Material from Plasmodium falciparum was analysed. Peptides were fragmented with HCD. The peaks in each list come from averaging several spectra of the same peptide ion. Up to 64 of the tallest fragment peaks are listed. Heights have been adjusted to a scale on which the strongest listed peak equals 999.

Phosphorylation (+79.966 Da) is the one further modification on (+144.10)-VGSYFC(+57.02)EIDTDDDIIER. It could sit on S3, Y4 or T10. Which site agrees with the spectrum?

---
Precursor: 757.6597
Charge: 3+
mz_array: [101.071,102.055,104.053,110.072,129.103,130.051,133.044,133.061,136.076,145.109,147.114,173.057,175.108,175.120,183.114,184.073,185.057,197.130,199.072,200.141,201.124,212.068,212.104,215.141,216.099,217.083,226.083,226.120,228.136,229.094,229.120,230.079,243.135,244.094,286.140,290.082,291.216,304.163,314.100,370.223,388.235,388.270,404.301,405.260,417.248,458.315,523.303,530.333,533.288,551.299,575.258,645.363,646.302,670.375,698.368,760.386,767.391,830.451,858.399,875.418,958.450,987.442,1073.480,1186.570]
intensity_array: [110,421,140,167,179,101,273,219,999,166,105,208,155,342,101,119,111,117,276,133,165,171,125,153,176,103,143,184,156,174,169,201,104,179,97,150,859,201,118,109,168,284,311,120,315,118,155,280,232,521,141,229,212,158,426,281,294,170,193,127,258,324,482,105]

Modification at T10 explains b4 at 551.299, b5 at 698.368 and b7 at 987.442; modification at Y4 does not. The modification must be on T10, not on S3, to fit b4 at 551.299, b5 at 698.368 and b7 at 987.442. The site is T10, and the peptide is written (+144.10)-VGSYFC(+57.02)EIDT(+79.97)DDDIIER.

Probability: 99%
Interpreted peaks: 175.12 y1, 304.16 y2, 417.25 y3, 530.33 y4, 645.36 y5, 760.39 y6, 875.42 y7, 388.24 b3, 551.30 b4, 698.37 b5, 858.40 b6, 987.44 b7, 958.45 y8-H3PO4, 1073.48 y9-H3PO4, 1186.57 y10-H3PO4, 370.22 b3-H2O, 533.29 b4-H2O, 523.30 a4, 670.38 a5, 201.12 int. ID-CO, 215.14 int. EI-CO, 229.12 int. ID, 243.14 int. EI, 290.08 int. C(+57.02)E, 102.06 imm(E), 133.04 imm(C(cam)), 136.08 imm(Y), 145.11 cleaved tag